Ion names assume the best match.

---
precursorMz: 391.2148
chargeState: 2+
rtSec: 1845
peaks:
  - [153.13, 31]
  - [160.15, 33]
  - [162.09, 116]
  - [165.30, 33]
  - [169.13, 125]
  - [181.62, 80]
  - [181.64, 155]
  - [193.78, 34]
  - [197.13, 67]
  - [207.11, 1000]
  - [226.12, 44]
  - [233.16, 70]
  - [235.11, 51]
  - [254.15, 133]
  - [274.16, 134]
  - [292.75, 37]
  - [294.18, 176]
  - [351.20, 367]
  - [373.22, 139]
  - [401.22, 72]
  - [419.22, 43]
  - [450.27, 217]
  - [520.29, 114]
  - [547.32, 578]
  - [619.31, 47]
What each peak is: internal-PV-CO (169.13), internal-PV (197.13), a2 (207.11), b2 (235.11), internal-PVG (254.15), y5(2+) (274.16), y2 (294.18), y3 (351.20), internal-FPVG (401.22), y4 (450.27), y5 (547.32)
Best match: SFPVGFK
ID confidence: 95%
Competing matches: none in contention
Mods: none | Chemical formula: C39H56N8O9 | Theoretical neutral mass: 780.4170 Da | Error: -2.5 ppm | Bond coverage: 4 of 6 | Source protein: Phospho-2-dehydro-3-deoxyheptonate aldolase, tyrosine-inhibited (ARO4, P32449) | Residues: 195-201 | Observed mass: 780.415 Da | Specificity: one end was not made by the enzyme | Order taken from the database: S1-F2, F6-K7

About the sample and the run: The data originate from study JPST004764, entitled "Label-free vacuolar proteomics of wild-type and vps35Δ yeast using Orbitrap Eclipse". The analysed material came from Saccharomyces cerevisiae. Recorded for this sample: strain: BY4741; material: isolated vacuoles; genotype: vps35 deletion; time: stationary phase. Peptides were produced with trypsin as the protease. The measurements used Orbitrap Eclipse as the mass spectrometer and HCD for fragmentation.